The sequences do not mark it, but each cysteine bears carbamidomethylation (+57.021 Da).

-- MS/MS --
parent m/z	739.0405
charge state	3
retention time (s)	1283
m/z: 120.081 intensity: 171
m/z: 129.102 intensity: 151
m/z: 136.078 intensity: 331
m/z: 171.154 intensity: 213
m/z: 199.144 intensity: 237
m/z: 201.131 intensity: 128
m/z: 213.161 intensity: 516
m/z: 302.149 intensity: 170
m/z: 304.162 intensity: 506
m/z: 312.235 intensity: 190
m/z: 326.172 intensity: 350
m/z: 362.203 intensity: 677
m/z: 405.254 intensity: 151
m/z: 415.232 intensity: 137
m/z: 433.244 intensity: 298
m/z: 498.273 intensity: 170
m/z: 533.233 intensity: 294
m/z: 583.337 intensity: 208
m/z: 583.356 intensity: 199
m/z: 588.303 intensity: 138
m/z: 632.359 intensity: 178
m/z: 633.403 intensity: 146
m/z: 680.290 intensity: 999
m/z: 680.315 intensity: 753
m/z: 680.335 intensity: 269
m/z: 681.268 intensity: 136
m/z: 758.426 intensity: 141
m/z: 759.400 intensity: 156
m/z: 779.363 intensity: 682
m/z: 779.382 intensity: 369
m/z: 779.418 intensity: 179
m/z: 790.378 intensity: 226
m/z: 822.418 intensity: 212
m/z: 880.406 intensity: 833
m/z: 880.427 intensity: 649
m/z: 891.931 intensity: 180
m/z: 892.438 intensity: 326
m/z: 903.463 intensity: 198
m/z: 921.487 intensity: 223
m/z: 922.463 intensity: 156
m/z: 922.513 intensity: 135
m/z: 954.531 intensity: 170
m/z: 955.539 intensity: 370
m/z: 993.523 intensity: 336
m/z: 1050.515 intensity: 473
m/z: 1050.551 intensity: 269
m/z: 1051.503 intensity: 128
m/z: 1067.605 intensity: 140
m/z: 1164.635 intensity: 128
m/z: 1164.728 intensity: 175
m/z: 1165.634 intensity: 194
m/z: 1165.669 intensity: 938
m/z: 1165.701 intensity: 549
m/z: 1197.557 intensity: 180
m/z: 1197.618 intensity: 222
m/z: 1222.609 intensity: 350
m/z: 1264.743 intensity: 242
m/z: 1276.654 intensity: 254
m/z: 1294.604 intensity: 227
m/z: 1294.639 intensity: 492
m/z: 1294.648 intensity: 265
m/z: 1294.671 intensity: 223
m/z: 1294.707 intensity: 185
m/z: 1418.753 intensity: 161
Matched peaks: y2 (304.162) | y4 (533.233) | y5 (680.290) | y6 (779.363) | y7 (880.406) | y9 (1050.515) | y11 (1294.639) | y15++ (891.931) | b2 (199.144) | b3 (362.203) | b4 (433.244) | b8 (921.487) | b11 (1222.609) | y11-H2O (1276.654) | b4-H2O (415.232) | b8-H2O (903.463) | b13-H2O (1418.753) | internal PFG (302.149) | internal PLD (326.172) | immonium F (120.081) | immonium Y (136.078) | y15++ M+1 (892.438)
Interpretation: VVYAPLDYPFGLTVFNDER
Certainty: 0.99
PTMs: none
Formula: C105H151N23O30
Calculated mass: 2214.0997 Da
Mass error: -0.0 ppm
Explained intensity: 44%
Precursor neutral mass: 2214.100 Da

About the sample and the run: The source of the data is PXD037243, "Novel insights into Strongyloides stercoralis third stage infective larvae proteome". Organism(s): Strongyloides stercoralis. Sample conditions: material: infective third-stage larvae (iL3); time: 3 days agar plate culture; extract: RapiGest SF in TEAB lysate, tryptic digest. enzyme=trypsin. MS/MS acquired on TripleTOF 5600.